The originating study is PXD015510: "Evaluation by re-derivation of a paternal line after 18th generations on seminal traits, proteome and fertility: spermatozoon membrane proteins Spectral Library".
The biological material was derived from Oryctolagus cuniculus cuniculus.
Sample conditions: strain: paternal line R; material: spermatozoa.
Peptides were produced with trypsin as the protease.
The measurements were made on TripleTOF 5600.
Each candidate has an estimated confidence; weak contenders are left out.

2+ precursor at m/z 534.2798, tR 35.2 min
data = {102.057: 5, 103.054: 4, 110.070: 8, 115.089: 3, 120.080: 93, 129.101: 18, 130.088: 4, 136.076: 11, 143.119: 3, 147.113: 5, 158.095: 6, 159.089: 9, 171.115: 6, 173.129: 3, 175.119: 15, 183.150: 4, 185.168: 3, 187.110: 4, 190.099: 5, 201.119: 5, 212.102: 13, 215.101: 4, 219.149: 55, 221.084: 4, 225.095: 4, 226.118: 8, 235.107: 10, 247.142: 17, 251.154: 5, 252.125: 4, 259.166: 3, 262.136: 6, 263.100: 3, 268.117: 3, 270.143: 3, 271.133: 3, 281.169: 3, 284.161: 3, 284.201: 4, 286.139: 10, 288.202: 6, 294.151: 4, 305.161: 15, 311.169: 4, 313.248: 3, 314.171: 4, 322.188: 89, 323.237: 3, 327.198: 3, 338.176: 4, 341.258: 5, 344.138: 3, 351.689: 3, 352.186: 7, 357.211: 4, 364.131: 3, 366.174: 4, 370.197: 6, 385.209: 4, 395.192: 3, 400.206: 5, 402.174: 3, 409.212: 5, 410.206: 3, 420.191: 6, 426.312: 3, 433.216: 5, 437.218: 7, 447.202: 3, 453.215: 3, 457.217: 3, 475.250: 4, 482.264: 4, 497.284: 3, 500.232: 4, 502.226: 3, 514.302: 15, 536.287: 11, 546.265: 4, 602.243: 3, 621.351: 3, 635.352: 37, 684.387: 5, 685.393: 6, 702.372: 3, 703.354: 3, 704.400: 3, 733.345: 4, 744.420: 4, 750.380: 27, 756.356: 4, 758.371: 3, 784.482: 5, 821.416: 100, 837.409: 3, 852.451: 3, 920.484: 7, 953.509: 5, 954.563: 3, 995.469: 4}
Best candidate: FVADVVDFR
Est. probability: 0.99
PTMs: none
Elemental formula: C50H74N12O14
Theoretical neutral mass: 1066.5447 Da
Error: +0.3 ppm
Matched intensity: 58%
Cleavages seen: 8 of 8
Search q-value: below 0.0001
Matched peaks: 175.119 (y1), 322.188 (y2), 437.218 (y3), 536.287 (y4), 635.352 (y5), 750.380 (y6), 821.416 (y7), 920.484 (y8), 247.142 (b2), 158.095 (y1-NH3), 305.161 (y2-NH3), 420.191 (y3-NH3), 733.345 (y6-NH3), 219.149 (a2), 215.101 (internal DV), 286.139 (internal VAD), 314.171 (internal DVV), 385.209 (internal VADV), 120.080 (imm. F)